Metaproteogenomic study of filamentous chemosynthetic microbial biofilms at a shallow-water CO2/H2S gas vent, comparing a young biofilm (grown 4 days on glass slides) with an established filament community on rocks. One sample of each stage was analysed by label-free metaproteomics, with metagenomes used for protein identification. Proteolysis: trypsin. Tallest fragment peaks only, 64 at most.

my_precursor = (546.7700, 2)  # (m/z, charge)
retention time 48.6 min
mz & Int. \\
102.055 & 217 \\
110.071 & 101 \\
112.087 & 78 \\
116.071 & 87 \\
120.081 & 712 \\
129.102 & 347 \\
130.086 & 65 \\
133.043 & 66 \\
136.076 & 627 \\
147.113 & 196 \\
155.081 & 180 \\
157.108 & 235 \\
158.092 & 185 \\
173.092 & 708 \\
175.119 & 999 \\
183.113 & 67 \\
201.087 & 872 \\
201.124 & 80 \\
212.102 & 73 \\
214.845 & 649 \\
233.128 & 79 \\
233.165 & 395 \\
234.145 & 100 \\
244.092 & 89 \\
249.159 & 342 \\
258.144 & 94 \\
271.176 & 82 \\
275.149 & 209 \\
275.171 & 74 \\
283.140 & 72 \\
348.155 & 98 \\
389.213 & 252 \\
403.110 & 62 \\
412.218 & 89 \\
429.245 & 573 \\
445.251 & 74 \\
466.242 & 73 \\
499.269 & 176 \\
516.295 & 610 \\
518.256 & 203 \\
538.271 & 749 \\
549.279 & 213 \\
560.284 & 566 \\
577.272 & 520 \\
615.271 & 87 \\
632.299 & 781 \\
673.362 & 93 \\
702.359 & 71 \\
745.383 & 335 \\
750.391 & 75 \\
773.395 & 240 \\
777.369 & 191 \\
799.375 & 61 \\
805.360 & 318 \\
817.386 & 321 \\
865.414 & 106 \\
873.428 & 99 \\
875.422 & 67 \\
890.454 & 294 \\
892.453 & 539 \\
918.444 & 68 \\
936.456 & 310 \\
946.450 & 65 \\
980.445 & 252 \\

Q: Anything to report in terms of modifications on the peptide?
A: Modifications to report: none.

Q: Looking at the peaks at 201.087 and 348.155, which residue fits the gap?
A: Here the gap is 147.068, a match for phenylalanine (F) with its residue mass of 147.068.

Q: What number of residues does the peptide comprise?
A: Its length is 9 residues.

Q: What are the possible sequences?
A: {"AEFLNENQK": "99%"}

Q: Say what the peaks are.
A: b2 201.087, y5 632.299, imm(F) 120.081, a2 173.092, y7 892.453, y1-H2O 129.102, y6 745.383, y3 389.213, imm(E) 102.055, y4 518.256, y1 147.113, b3 348.155, y2-NH3 258.144, y5-NH3 615.271, y2 275.171, y7-NH3 875.422, y1-NH3 130.086

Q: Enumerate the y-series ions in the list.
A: y1, y2, y3, y4, y5, y6 and y7.

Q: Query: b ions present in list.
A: b2 and b3.